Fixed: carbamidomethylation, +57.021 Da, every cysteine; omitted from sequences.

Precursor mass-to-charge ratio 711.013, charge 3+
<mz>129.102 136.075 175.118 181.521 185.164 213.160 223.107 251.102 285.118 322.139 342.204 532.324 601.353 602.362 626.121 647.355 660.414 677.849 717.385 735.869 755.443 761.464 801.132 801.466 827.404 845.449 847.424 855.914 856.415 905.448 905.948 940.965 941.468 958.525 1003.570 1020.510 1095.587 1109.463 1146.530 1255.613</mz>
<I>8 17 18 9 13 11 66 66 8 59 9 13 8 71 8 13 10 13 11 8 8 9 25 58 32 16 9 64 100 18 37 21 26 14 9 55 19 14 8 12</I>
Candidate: SYAVGPSDVCHIQDPTTKR [very strong]
Mods: only the fixed ones; Calculated monoisotopic mass: 2130.0164 Da; Explained intensity: 68%; Source protein: Bacterial surface antigen (D15) domain-containing protein (TGME49_205570, A0A125YGM2); Protein positions: 476-494; Protein's organism: Toxoplasma gondii
Fragment ions: imm Y 136.075, y1 175.118, a2 223.107, b2 251.102, b3 322.139, y5 602.362, y11++ 677.849, y6 717.385, y14++ 827.404, y7 845.449, y15++ 855.914, y15++ M+1 856.415, y16++ 905.448, y16++ M+1 905.948, y17++ 940.965, y17++ M+1 941.468, y8 958.525, y9 1095.587, y10 1255.613

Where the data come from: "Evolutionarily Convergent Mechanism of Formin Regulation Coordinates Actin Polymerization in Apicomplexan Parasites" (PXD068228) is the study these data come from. Derived from Toxoplasma gondii ME49. Recorded for this sample: strain: ME49; extract: in-gel tryptic digest. Peptides were produced with trypsin as the protease. These spectra were measured on Orbitrap Eclipse.